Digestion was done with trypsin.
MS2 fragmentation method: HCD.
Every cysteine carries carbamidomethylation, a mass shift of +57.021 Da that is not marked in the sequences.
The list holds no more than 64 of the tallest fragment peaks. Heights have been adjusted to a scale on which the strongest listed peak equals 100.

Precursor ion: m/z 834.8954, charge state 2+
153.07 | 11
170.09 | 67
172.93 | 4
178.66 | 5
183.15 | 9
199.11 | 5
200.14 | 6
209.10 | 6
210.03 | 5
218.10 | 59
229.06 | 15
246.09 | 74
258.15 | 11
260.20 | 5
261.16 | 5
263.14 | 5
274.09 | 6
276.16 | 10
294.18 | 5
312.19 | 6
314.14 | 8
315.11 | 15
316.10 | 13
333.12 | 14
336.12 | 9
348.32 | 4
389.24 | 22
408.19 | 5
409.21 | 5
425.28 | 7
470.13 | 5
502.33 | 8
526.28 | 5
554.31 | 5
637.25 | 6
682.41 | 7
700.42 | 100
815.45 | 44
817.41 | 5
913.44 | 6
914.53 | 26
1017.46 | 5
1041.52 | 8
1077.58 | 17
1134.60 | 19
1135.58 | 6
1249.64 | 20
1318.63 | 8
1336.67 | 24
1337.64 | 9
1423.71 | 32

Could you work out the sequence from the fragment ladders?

With a charge of 2+, the precursor at m/z 834.8954 amounts to 1667.776 Da as a neutral molecule.

y ions, from the C-terminus, starting at water plus a proton (19.018):
y2 276.16: +257.14 = a mass that would fit E + K, or R + T
y3 389.24: +113.08 = L/I
y4 502.33: +113.09 = L/I
y6 700.42: +198.09 = a mass that would fit P + T
y7 815.45: +115.03 = D
y8 914.53: +99.08 = V
y9 1077.58: +163.05 = Y
y10 1134.60: +57.02 = G
y11 1249.64: +115.04 = possibly D
y12 1336.67: +87.03 = S
y13 1423.71: +87.04 = S
Subtracting the last y ion from MH+: 245.07 = a mass that would fit M + N

b series, read from the N-terminus, starting from a proton (1.007):
b2 246.09: +245.08 = a mass that would fit M + N
b3 333.12: +87.03 = S

So far the sequence reads (245.08 Da)SS(115.04 Da)GYVD(198.09 Da)LL(257.14 Da), with masses in place of the unread parts. L stands for leucine or isoleucine, which have the same mass.

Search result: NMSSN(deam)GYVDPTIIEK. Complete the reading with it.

NM weighs 245.083, for the gap of 245.08.
N(deam) weighs 115.027, for the gap of 115.04.
PT weighs 198.100, for the gap of 198.09.
EK weighs 257.138, for the gap of 257.14.
Its calculated mass is 1667.771 Da, and the precursor gives 1667.776.

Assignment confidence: 99%
Peak identities: 276.16 y2; 389.24 y3; 502.33 y4; 700.42 y6; 815.45 y7; 914.53 y8; 1077.58 y9; 1134.60 y10; 1249.64 y11; 1336.67 y12; 1423.71 y13; 246.09 b2; 333.12 b3; 258.15 y2-H2O; 682.41 y6-H2O; 229.06 b2-NH3; 315.11 b3-H2O; 316.10 b3-NH3; 218.10 a2; 199.11 internal PT; 263.14 internal YV; 294.18 internal PTI-H2O; 312.19 internal PTI; 314.14 internal DPT; 336.12 internal N(deam)GY; 425.28 internal PTII